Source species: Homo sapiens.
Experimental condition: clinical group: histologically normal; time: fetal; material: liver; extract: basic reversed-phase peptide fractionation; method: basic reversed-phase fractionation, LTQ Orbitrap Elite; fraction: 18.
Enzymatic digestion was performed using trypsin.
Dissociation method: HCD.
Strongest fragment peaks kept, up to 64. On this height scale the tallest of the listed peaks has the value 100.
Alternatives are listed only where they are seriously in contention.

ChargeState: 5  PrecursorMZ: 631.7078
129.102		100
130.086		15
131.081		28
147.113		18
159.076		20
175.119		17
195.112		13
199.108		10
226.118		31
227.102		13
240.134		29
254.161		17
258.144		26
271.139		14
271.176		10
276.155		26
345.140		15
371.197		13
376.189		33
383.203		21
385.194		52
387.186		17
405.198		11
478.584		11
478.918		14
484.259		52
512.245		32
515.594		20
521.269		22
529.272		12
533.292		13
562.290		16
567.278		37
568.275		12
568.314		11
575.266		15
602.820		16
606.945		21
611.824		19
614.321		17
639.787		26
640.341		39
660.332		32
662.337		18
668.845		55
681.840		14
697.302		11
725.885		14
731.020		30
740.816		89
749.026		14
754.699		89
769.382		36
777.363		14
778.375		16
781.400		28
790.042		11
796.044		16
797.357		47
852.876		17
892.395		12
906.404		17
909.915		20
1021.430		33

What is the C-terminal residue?
The residue is lysine (K).

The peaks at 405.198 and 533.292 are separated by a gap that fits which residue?
The distance between the peaks is 128.094, which fits the residue mass of lysine (K), 128.095.

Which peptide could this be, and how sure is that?
RPEEKEPEKVNPQISDEKDEDEKEEK
Estimated confidence: confident

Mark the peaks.
y1 (147.113), y2 (276.155), y3 (405.198), y4 (533.292), y5 (662.337), y6 (777.363), y7 (906.404), y8 (1021.430), y9^2 (575.266), y10^2 (639.787), y11^2 (697.302), y12^2 (740.816), y13^2 (797.357), y15^2 (909.915), y15^3 (606.945), y20^3 (796.044), b2 (254.161), b3 (383.203), b4 (512.245), b5 (640.341), b6 (769.382), b6^2 (385.194), b9^2 (562.290), b10^2 (611.824), b11^2 (668.845), b12^3 (478.584), b13^2 (781.400), b13^3 (521.269), y1-H2O (129.102), y1-NH3 (130.086), y2-H2O (258.144), y3-H2O (387.186), y14-NH3^2 (852.876), b6-H2O^2 (376.189), b10-H2O^2 (602.820), b11-NH3^2 (660.332), int. PE-CO (199.108), int. PQ (226.118), int. PE (227.102), b12^3 13C (478.918)

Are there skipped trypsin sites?
4 missed: after K5, K9, K18 and K23.

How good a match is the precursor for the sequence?
The calculated m/z equals 631.7063; accordingly, the error equals +2.4 ppm.

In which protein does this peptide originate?
DNA (cytosine-5)-methyltransferase 1 (DNMT1, P26358), residues 298 to 323.

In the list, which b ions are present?
b2, b3, b4, b5, b6, b9, b10, b11, b12 and b13.